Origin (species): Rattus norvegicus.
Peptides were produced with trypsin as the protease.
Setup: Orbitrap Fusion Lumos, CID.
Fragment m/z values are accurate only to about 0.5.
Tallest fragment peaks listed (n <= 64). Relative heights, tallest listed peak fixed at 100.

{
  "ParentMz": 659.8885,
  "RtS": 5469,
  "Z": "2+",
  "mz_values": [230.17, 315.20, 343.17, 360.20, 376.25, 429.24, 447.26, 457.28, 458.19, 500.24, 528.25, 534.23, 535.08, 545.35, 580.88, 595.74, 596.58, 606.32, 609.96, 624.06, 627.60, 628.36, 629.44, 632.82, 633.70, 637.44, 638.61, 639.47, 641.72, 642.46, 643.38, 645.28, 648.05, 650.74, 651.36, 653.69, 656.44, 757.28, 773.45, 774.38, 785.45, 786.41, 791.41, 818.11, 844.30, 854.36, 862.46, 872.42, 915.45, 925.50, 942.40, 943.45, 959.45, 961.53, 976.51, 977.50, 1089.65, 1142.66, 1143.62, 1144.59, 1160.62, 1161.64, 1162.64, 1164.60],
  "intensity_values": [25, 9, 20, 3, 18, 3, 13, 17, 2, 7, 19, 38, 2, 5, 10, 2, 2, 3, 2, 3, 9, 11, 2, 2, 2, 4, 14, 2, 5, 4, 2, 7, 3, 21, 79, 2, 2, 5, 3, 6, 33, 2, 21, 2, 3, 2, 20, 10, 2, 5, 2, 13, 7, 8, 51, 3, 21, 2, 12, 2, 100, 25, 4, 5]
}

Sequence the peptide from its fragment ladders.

The neutral mass is 1317.762 Da for the 2+ precursor at m/z 659.8885.

y ions, from the C-terminus, starting at water plus a proton (19.018):
y1 376.25: +357.23 = K(+229.16)
y2 447.26: +71.01 = A
y3 534.23: +86.97 = S
y5 791.41: +257.18 = perhaps A + W, or C(+57.02) + P, or E + Q, or R + T (order unknown)
y6 862.46: +71.05 = A
y7 976.51: +114.05 = N
From: last y ion; to: whole peptide (MH+); difference: 342.26 = L/I with the terminal +229.16

We read the b series from the N-terminus, starting from a proton (1.007):
b1 343.17: +342.16 = L/I with the terminal +229.16
b2 457.28: +114.11 = N
b3 528.25: +70.97 = A
b4 656.44: +128.19 = Q
b5 785.45: +129.01 = E
b6 872.42: +86.97 = S
b7 943.45: +71.03 = A
Spacing between the final b ion and MH+ minus water: 357.31 = K(+229.16)

We match the spectrum to (+229.16)-LNAQESAK(+229.16), calculated mass 1317.766 Da. These steps cannot tell L from I.

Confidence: 0.99
Fragment ions: 315.20 a1 | 343.17 b1 | 376.25 y1 | 447.26 y2 | 457.28 b2 | 458.19 b2 isotope | 500.24 a3 | 528.25 b3 | 534.23 y3 | 535.08 y3 isotope | 628.36 a4 | 645.28 y4-H2O | 650.74 p-H2O++ | 656.44 b4 | 773.45 y5-H2O | 774.38 y5-NH3 | 785.45 b5 | 786.41 b5 isotope | 791.41 y5 | 854.36 b6-H2O | 862.46 y6 | 872.42 b6 | 915.45 a7 | 925.50 b7-H2O | 943.45 b7 | 959.45 y7-NH3 | 976.51 y7 | 977.50 y7 isotope